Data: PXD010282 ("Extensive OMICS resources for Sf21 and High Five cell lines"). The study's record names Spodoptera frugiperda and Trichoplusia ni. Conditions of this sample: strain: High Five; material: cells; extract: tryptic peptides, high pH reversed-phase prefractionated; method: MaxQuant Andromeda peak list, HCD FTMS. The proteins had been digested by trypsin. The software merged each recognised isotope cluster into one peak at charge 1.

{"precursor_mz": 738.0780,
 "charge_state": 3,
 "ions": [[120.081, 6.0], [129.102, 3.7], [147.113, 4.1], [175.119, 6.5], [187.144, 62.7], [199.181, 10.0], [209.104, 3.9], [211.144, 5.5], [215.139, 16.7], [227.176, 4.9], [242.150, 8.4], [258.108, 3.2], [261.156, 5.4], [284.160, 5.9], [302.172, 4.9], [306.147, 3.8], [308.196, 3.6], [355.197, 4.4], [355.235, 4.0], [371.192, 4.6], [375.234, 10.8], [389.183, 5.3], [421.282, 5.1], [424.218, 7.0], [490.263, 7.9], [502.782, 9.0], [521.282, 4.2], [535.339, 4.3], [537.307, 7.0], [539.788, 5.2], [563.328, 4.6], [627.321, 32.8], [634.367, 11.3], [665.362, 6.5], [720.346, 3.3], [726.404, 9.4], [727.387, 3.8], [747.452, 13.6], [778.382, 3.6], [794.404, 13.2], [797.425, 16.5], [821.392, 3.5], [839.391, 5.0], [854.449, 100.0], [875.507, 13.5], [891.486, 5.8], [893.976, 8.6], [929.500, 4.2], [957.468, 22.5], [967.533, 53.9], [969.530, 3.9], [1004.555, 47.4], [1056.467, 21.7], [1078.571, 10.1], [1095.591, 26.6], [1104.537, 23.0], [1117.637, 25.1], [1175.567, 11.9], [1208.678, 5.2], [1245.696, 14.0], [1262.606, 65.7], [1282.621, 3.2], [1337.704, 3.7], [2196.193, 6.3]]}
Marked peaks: {"y1+ +R": 175.12, "y3+ +SI": 375.23, "y4+ +D": 490.26, "y5+ +H": 627.32, "y7+ +AV": 797.43, "y8+ +G": 854.45, "y9+ +L": 967.53, "y10+ +Q": 1095.59, "y11+ +L": 1208.68, "y16++": 893.98, "y17++ +A": 929.50, "b2+ +LL": 227.18, "b3+ +Q": 355.24, "b5+ +AH": 563.33, "b6+ +A": 634.37, "b7+ +L": 747.45, "b8+ +Q": 875.51, "b9+ +E": 1004.56, "b9++": 502.78, "b10+ +L": 1117.64, "b11+ +Q": 1245.70, "y10-NH3+": 1078.57, "y10-NH3++": 539.79, "a2+": 199.18, "a5+": 535.34, "int(AH)": 209.10, "int(LQ)": 242.15, "int(QE)": 258.11, "int(LQE)": 371.19}
Proposed sequence: LLQAHALQELQLGAVHDSIR (0.99)
Chemical formula: C97H162N30O29; Monoisotopic mass: 2211.2124 Da; Error: -0.1 ppm; Intensity explained: 56%; Precursor neutral mass: 2211.212 Da; Order taken from the database: A14-V15, S18-I19